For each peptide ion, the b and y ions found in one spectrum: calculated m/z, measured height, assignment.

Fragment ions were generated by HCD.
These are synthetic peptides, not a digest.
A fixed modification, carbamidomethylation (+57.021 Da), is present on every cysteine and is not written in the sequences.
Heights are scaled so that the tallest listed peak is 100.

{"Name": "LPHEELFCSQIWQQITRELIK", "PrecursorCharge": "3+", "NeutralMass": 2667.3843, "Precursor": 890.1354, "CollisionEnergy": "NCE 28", "peak_mz": [147.113, 211.144, 260.197, 348.203, 373.281, 477.246, 606.288, 621.285, 657.880, 677.827, 719.372, 759.472, 821.967, 834.896, 866.441, 901.983, 975.517, 1000.615, 1032.059, 1096.580, 1128.674, 1148.563, 1161.102, 1205.105, 1229.631, 1241.562, 1261.647, 1314.753, 1354.646, 1427.837], "ab": [51, 35, 38, 52, 12, 24, 22, 15, 18, 7, 13, 18, 11, 11, 14, 25, 65, 19, 27, 87, 10, 25, 100, 44, 90, 16, 18, 17, 16, 10], "annotation": ["y1", "b2", "y2", "b3", "y3", "b4", "b5", "b10++", "y10++", "b11++", "b6", "y6", "y13++", "b13++", "b7", "y14++", "y15++", "y8", "y16++", "y17++", "y9", "b18++", "y18++", "b19++", "y19++", "b10", "b20++", "y10", "b11", "y11"]}

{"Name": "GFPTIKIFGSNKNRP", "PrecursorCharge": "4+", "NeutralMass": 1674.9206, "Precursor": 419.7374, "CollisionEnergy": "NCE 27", "peak_mz": [116.071, 205.097, 386.215, 386.707, 458.933, 460.241, 491.284, 514.310, 516.783, 580.830, 628.353, 637.372, 687.896, 772.406, 919.474], "ab": [6, 13, 10, 4, 18, 13, 100, 4, 8, 17, 4, 22, 19, 6, 6], "annotation": ["y1", "b2", "y3", "y7++", "y12+++", "y8++", "y13+++", "y4", "y9++", "y10++", "y5", "y11++", "y12++", "y7", "y8"]}

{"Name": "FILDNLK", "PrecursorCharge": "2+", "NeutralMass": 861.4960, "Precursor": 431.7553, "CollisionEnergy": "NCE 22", "peak_mz": [147.113, 260.197, 261.160, 301.679, 358.221, 374.240, 374.244, 489.267, 489.271, 602.351, 715.435], "ab": [1, 1, 20, 1, 1, 3, 3, 7, 7, 100, 11], "annotation": ["y1", "y2", "b2", "y5++", "y6++", "y3", "b3", "y4", "b4", "y5", "y6"]}

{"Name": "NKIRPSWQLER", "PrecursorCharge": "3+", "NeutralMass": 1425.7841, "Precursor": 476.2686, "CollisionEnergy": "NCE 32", "peak_mz": [175.119, 209.126, 243.145, 256.669, 273.156, 304.162, 348.711, 356.229, 366.195, 417.246, 441.751, 458.238, 505.780, 512.330, 536.288, 545.304, 562.322, 592.830, 656.878, 696.415, 731.383, 818.416, 882.494, 915.468, 1010.553, 1071.569], "ab": [15, 1, 3, 2, 1, 4, 1, 1, 1, 14, 1, 3, 1, 1, 21, 11, 1, 100, 20, 1, 2, 1, 1, 9, 2, 1], "annotation": ["y1", "y3++", "b2", "b4++", "y4++", "y2", "b6++", "b3", "y5++", "y3", "b7++", "y7++", "b8++", "b4", "y8++", "y4", "b9++", "y9++", "y10++", "b6", "y5", "y6", "b7", "y7", "b8", "y8"]}

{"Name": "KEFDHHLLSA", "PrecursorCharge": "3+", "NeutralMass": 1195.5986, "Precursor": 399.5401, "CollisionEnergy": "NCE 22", "peak_mz": [177.087, 258.145, 290.171, 397.683, 454.225, 510.767, 520.240, 534.759, 554.283, 657.299, 794.358, 907.442], "ab": [57, 1, 1, 23, 74, 100, 4, 1, 57, 5, 5, 4], "annotation": ["y2", "b2", "y3", "b6++", "b7++", "b8++", "b4", "y9++", "b9++", "b5", "b6", "b7"]}